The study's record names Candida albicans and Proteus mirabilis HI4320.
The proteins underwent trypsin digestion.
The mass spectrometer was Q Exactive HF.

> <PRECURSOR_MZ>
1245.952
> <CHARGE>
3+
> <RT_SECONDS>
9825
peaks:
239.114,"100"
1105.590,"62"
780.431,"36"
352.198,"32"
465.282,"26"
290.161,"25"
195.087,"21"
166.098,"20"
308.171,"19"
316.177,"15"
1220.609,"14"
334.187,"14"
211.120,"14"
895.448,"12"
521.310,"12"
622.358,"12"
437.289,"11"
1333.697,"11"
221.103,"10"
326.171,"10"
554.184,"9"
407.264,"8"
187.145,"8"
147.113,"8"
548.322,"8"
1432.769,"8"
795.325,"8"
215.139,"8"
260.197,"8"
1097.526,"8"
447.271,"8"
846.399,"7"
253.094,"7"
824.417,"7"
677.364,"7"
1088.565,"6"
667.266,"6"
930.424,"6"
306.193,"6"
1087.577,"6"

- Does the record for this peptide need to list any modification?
  No modification to report.

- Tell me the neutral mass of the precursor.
  Using (m/z − 1.00728) × 3, the mass is 3734.834 Da.

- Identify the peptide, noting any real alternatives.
  HTIITEESGELLGEDHDIQWVIDPLDGTTNFIK (confident)

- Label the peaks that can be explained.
  * 147.113 = y1
* 187.145 = internal TI-CO
* 211.120 = a2
* 215.139 = internal TI
* 221.103 = b2-H2O
* 239.114 = b2
* 253.094 = internal DH
* 260.197 = y2
* 326.171 = internal IDP
* 334.187 = b3-H2O
* 352.198 = b3
* 407.264 = y3
* 437.289 = a4
* 447.271 = b4-H2O
* 465.282 = b4
* 521.310 = y4
* 548.322 = b5-H2O
* 622.358 = y5
* 677.364 = b6-H2O
* 780.431 = y7
* 824.417 = b7
* 895.448 = y8
* 1087.577 = y10-H2O
* 1088.565 = y10-NH3
* 1097.526 = b10
* 1105.590 = y10
* 1220.609 = y11
* 1333.697 = y12
* 1432.769 = y13

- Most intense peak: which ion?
  m/z: 239.114 | Ion: b2 | Description: the first 2 residues (HT), charge 1+

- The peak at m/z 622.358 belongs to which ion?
  m/z 622.358 is assigned as y5, that is, the last 5 residues (TNFIK), charge 1+.

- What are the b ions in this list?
  b2, b3, b4, b7 and b10.

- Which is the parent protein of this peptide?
  Inositol-1-monophosphatase (suhB, B4EZV1, Proteus mirabilis), residues 62 to 94.